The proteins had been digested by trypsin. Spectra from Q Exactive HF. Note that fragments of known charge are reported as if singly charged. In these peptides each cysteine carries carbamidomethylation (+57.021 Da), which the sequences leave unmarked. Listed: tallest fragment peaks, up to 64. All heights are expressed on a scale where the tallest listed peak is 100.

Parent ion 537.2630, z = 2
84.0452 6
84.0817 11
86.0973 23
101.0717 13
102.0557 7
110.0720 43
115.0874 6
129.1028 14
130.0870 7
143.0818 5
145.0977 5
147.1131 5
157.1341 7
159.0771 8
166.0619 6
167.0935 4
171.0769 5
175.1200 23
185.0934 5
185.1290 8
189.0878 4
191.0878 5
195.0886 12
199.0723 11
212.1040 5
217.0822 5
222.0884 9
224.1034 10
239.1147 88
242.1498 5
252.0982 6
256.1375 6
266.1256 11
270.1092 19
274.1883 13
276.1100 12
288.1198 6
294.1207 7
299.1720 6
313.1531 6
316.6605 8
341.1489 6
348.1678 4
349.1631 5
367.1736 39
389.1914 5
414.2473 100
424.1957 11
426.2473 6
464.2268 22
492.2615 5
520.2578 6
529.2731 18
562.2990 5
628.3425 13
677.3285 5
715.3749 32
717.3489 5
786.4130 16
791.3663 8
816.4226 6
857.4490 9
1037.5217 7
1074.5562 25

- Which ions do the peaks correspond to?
  m/z 84.0452: E-18 immonium
m/z 102.0557: a1
m/z 175.1200: y1
m/z 189.0878: a2
m/z 199.0723: b2-18
m/z 217.0822: b2
m/z 256.1375: y5-18^2+
m/z 270.1092: b3-18
m/z 288.1198: b3
m/z 341.1489: b4-18
m/z 414.2473: y4
m/z 464.2268: y10-17^2+
m/z 529.2731: y5
m/z 628.3425: y6
m/z 715.3749: y7
m/z 786.4130: y8
m/z 857.4490: y9

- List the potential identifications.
  ESAASVDPAAR
How sure: almost certain

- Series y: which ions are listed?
  y1, y4, y5, y6, y7, y8 and y9.